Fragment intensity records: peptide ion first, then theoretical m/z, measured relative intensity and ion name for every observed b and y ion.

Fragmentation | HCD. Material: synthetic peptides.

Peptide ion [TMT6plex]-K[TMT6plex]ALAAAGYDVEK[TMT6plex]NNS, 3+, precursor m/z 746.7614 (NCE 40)
220.09 2 y2
294.22 18 b1^2
329.74 47 b2^2
386.28 81 b3^2
421.80 100 b4^2
457.32 74 b5^2
492.83 33 b6^2
521.34 36 b7^2
587.43 15 b1
602.88 5 b8^2
658.47 11 b2
660.39 34 b9^2
691.39 16 y4
709.92 2 b10^2
771.55 9 b3
774.45 2 b11^2
820.44 12 y5
842.59 11 b4
913.62 8 b5
919.50 9 y6
984.66 4 b6
1034.53 6 y7
1254.62 3 y9
1319.77 4 b9
1325.65 1 y10

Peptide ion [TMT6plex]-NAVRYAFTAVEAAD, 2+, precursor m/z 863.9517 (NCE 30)
134.04 2 y1
205.08 6 y2
276.12 3 y3
344.21 2 b1
405.16 3 y4
415.25 1 b2
514.32 1 b3
526.30 2 b7^2
576.82 7 b8^2
612.34 27 b9^2
661.87 35 b10^2
670.42 2 b4
726.40 100 b11^2
761.91 82 b12^2
797.43 42 b13^2
904.52 1 b6
1051.59 1 b7
1152.64 2 b8
1223.67 6 b9
1312.65 2 y12
1322.74 6 b10
1383.69 2 y13
1451.78 4 b11

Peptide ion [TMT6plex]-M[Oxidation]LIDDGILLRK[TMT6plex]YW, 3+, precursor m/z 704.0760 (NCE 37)
205.10 4 y1
368.16 3 y2
377.21 4 b1
441.26 1 y4^2
490.29 3 b2
497.81 2 y5^2
554.35 3 y6^2
603.37 3 b3
610.89 1 y7^2
639.40 100 y8^2
693.40 2 b10^2
696.91 42 y9^2
718.40 4 b4
725.42 8 y3
754.43 5 y10^2
810.97 6 y11^2
833.43 4 b5
867.51 9 y12^2
881.52 2 y4
890.45 4 b6
994.60 1 y5
1003.53 2 b7
1277.79 1 y8

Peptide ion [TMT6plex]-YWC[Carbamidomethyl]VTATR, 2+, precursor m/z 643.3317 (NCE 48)
175.12 100 y1
276.17 22 y2
347.20 12 y3
393.23 74 b1
448.25 13 y4
547.32 10 y5
579.31 37 b2
707.35 10 y6
739.34 53 b3
838.41 8 b4
893.43 8 y7
939.46 4 b5

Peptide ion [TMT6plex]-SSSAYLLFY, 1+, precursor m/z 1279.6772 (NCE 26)
317.20 2 b1
404.23 2 b2
491.27 5 b3
562.30 13 b4
725.37 36 b5
838.45 70 b6
951.53 100 b7
1098.60 58 b8

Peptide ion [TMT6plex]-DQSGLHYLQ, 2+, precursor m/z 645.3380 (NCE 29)
147.08 12 y1
260.16 6 y2
345.20 4 b1
423.22 2 y3
434.23 100 b6^2
515.76 53 b7^2
560.29 4 b3
572.30 21 b8^2
617.31 6 b4
730.39 25 b5
867.45 8 b6
1030.52 2 b7

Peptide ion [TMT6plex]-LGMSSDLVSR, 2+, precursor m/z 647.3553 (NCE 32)
175.12 32 y1
262.15 6 y2
343.25 27 b1
361.22 2 y3
400.28 8 b2
474.30 79 y4
531.32 9 b3
618.35 6 b4
705.38 4 b5
763.39 12 y7
820.41 100 b6
894.43 7 y8
933.49 38 b7
951.46 52 y9
1032.56 25 b8
1119.59 16 b9